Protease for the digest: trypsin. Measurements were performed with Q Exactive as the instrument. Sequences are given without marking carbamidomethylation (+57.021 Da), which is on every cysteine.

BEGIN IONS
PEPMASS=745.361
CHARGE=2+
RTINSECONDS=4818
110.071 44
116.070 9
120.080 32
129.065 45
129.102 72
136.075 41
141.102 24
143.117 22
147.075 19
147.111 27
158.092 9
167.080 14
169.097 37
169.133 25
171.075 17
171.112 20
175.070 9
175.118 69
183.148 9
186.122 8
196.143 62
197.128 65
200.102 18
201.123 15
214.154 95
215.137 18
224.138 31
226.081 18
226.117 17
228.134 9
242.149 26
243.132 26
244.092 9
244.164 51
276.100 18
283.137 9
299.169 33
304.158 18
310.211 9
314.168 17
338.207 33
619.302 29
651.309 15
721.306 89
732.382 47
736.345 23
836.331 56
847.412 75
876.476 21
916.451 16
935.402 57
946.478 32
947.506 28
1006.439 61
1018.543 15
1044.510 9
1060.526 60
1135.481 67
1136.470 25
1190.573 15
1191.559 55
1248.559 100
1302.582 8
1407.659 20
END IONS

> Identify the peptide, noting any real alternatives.
QILEAVDYMHDR
Probability correct: 0.99

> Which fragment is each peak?
110.07: Imm-H
136.08: Imm-Y
158.09: y1-NH3
175.12: y1
214.15: a2
224.14: b2-H2O
242.15: b2
314.17: LEA internal
338.21: b3-NH3
721.31: y5
736.35: precursor-H2O++
836.33: y6
935.40: y7
1006.44: y8
1135.48: y9
1248.56: y10

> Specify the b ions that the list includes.
b2.

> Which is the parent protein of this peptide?
CAMK1 (MEDL_66573, A0A8S3VBA8), residues 130 to 141.

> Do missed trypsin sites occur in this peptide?
None present.

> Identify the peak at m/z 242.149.
It is b2 at m/z 242.149: the first 2 residues (QI), charge 1+.